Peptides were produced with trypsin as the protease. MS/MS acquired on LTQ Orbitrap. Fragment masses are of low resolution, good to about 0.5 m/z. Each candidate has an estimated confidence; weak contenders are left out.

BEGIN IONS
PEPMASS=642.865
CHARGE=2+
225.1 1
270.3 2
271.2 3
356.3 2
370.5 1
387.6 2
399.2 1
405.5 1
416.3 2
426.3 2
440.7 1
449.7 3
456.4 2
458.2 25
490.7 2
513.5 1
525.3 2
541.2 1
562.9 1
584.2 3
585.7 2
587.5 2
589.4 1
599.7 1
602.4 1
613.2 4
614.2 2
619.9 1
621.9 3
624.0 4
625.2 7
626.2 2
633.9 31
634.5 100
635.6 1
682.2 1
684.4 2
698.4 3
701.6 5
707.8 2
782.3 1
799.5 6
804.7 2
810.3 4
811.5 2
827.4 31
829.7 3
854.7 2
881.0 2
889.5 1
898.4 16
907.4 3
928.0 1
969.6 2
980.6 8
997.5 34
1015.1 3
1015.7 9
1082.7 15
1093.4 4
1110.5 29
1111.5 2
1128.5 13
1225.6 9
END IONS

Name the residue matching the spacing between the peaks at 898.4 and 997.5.
The spacing comes out at 99.1. That corresponds to valine (V), residue mass 99.1.

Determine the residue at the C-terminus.
The residue is arginine (R).

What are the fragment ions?
y2-NH3 = 271.2 | b7++ = 449.7 | y4 = 458.2 | b4 = 584.2 | parent-H2O++ = 633.9 | y6-NH3 = 684.4 | b5 = 698.4 | a6 = 799.5 | b6-NH3 = 810.3 | b6 = 827.4 | b7 = 898.4 | a8 = 969.6 | b8-NH3 = 980.6 | b8 = 997.5 | a9 = 1082.7 | b9-NH3 = 1093.4 | b9 = 1110.5 | y9 = 1128.5

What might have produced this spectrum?
RLWQNEAVIR
Chance of being right: 99%

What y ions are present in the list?
y4 and y9.

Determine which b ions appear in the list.
b4, b5, b6, b7, b8 and b9.